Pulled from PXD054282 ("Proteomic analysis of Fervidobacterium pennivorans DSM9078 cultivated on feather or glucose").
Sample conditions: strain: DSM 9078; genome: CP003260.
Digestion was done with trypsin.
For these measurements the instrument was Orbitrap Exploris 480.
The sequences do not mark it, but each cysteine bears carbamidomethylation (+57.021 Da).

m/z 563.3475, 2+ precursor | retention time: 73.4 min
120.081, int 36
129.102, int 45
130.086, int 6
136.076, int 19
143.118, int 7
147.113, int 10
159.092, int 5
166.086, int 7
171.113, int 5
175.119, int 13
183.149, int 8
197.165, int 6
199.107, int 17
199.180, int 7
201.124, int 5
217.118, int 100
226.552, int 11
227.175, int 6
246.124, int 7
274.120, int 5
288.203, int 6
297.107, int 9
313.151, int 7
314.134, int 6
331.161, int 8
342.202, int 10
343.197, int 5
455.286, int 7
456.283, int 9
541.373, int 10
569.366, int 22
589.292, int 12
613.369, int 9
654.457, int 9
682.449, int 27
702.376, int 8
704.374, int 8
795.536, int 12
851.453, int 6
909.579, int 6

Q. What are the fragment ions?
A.
199.107 → y2-H2O
199.180 → internal LI-CO
217.118 → y2
227.175 → internal LI
313.151 → y3-H2O
314.134 → y3-NH3
331.161 → y3
342.202 → internal DLI
343.197 → b3
455.286 → internal DLII
456.283 → b4
541.373 → a5
569.366 → b5
654.457 → a6
682.449 → b6
795.536 → b7
909.579 → b8

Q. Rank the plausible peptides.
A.
1) KVDLIIINPT 99%

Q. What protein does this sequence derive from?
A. Monosaccharide ABC transporter substrate-binding protein, CUT2 family (Ferpe_0154, H9U9W4), residues 75 to 84.